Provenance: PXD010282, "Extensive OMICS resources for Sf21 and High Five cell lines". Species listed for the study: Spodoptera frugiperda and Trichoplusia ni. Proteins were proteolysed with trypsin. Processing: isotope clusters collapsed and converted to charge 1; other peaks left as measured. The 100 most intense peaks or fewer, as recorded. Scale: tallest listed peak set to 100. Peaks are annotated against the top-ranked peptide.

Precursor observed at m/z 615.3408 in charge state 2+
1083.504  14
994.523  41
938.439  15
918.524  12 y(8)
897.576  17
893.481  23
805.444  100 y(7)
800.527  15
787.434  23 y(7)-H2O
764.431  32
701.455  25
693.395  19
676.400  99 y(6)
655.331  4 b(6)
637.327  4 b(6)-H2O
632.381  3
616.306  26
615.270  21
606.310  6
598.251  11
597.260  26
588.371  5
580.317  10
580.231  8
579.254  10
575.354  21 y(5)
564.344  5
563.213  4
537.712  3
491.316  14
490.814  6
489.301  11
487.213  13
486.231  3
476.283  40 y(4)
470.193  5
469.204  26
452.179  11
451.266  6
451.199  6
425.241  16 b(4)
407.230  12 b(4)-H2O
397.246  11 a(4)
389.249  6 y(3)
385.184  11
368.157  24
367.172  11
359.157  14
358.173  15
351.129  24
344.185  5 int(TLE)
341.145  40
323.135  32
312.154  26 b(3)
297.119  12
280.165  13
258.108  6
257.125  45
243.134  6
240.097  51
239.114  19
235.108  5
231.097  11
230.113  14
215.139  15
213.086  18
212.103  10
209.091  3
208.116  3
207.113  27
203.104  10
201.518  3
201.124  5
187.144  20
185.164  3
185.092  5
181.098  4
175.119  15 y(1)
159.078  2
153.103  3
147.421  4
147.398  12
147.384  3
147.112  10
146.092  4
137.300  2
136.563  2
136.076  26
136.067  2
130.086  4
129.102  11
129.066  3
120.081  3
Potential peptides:
1. [Gln->pyro-Glu]-QVTLETVSLTR (99%)
Molecular formula: C53H92N14O19
Calculated monoisotopic mass: 1228.6663 Da
Precursor error: +0.6 ppm
Backbone bonds with an ion: 7 of 10
Taxon: Trichoplusia ni
Measured neutral mass: 1228.667 Da